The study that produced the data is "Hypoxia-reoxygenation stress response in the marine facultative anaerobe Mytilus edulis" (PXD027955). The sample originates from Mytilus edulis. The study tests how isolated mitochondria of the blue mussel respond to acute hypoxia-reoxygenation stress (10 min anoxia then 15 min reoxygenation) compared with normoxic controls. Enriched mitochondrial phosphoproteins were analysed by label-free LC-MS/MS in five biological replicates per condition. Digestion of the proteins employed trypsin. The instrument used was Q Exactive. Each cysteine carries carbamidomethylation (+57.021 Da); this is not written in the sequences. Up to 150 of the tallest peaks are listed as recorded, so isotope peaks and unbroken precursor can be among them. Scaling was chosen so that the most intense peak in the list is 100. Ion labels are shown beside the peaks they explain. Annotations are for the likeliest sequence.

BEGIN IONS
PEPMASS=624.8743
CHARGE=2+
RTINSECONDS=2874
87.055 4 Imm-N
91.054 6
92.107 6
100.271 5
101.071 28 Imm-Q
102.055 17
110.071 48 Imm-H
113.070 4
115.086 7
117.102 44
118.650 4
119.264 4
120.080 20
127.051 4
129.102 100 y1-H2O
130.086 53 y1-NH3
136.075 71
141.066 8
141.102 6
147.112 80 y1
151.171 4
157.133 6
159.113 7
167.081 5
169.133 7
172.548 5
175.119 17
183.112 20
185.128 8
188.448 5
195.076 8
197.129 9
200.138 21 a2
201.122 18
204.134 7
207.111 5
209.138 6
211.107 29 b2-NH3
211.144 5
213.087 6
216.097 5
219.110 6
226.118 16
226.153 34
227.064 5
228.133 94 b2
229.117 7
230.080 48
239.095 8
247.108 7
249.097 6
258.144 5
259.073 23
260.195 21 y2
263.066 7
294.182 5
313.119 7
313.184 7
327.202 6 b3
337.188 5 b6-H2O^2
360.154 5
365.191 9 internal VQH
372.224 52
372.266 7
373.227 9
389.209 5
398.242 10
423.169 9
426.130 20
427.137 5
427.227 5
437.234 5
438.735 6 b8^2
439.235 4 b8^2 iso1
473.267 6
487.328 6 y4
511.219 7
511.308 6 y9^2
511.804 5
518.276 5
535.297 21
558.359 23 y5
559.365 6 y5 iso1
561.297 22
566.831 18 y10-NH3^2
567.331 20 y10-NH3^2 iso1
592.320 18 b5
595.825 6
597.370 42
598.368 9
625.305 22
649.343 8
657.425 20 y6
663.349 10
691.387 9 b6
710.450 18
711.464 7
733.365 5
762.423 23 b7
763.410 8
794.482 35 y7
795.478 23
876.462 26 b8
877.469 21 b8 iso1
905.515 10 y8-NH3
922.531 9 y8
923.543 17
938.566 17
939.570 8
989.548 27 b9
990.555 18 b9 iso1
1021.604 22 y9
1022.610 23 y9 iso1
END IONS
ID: VQVQHVANLIK (very high, 99%)
Modified residues: none
Precursor error: -0.8 ppm
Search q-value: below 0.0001
Source protein: PSMD11 (MEDL_53525, A0A8S3U5Z8)
Location: 286-296
Species: Mytilus edulis
Observed mass: 1247.734 Da
Order taken from the database: V1-Q2